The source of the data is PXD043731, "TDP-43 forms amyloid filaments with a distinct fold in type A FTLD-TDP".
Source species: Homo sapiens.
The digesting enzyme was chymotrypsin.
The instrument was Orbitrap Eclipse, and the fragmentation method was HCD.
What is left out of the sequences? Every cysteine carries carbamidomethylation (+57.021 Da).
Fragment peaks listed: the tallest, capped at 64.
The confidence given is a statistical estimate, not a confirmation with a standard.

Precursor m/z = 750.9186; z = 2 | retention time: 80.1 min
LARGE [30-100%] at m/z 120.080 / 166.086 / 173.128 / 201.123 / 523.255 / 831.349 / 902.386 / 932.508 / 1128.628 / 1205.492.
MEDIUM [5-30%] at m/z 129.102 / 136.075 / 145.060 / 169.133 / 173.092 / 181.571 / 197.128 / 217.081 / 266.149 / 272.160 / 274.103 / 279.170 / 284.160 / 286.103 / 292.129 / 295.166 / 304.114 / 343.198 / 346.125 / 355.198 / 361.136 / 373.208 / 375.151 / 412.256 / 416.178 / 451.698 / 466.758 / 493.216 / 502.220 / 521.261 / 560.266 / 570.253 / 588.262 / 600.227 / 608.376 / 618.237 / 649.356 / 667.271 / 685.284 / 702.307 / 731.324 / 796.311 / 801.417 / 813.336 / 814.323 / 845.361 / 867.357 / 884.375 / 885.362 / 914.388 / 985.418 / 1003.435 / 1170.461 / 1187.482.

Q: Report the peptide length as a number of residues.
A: It contains 14 residues.

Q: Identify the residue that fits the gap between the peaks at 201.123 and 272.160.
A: The gap amounts to 71.037; the matching residue is alanine (A) at residue mass 71.037.

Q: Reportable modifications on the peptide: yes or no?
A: No, nothing to report.

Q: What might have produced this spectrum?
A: SIATPVPSVKPEYL [near certain]

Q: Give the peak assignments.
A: [(295.166, "y2"), (521.261, "y4"), (649.356, "y5"), (932.508, "y8"), (466.758, "y8++"), (1128.628, "y10"), (201.123, "b2"), (272.160, "b3"), (373.208, "b4"), (355.198, "b4-H2O"), (173.128, "a2"), (266.149, "internal-VPS-H2O"), (284.160, "internal-VPS"), (412.256, "internal-PSVK"), (608.376, "internal-PVPSVK"), (136.075, "Y immonium")]

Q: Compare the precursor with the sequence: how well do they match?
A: Calc. m/z 750.9190, error -0.6 ppm.

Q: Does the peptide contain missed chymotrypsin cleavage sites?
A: 1 left uncut: after Y13.